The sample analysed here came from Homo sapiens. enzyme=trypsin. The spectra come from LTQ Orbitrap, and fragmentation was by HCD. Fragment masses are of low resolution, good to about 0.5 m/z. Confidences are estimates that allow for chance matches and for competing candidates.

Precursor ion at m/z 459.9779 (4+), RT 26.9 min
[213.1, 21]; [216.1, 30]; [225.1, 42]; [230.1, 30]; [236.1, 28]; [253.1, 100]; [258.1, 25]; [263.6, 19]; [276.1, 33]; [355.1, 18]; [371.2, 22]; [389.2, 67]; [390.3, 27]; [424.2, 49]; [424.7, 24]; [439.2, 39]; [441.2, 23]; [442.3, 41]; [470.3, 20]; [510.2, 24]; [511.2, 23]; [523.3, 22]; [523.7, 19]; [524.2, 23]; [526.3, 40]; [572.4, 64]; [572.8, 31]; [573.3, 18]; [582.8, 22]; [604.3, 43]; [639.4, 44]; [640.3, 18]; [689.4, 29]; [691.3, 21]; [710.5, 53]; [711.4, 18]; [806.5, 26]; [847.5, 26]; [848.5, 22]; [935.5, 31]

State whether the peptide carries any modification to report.
No modification to report.

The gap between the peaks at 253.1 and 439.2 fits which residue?
The residue mass of tryptophan (W) is 186.1, which matches the gap of 186.1.

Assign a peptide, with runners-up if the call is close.
* DHWALDDHHALHLTR (0.99)

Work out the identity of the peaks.
276.1: y2; 389.2: y3; 526.3: y4; 263.6: y4²⁺; 639.4: y5; 710.5: y6; 847.5: y7; 424.2: y7²⁺; 253.1: b2; 439.2: b3; 510.2: b4; 258.1: y2-H2O; 371.2: y3-H2O; 225.1: a2; 640.3: y5 M+1; 711.4: y6 M+1

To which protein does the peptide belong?
Methylcrotonoyl-CoA carboxylase beta chain, mitochondrial (MCCC2, Q9HCC0), residues 274 to 288.